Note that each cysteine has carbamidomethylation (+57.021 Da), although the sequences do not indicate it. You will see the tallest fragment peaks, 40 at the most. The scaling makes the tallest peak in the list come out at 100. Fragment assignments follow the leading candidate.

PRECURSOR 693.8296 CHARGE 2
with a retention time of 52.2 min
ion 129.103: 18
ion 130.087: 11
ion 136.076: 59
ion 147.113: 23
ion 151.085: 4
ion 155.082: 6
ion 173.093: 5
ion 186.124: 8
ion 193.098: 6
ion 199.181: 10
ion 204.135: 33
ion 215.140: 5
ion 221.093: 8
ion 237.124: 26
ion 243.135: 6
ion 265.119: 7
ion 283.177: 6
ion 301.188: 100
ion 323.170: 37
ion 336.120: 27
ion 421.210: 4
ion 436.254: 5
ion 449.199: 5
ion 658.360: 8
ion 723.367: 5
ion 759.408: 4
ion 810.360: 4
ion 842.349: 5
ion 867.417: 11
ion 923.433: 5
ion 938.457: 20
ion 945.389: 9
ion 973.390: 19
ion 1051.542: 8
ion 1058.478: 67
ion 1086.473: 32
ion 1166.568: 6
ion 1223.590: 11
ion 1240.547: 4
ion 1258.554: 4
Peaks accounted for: none made
Top hit: no peptide assigned

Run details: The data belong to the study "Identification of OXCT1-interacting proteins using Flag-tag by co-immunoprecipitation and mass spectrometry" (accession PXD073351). The sample originates from Homo sapiens. Sample conditions: strain: Huh7; material: cells; extract: Flag immunoprecipitate, in-gel trypsin digest. Enzymatic digestion was performed using trypsin. Tandem mass spectra were obtained on Q Exactive HF-X by means of HCD fragmentation.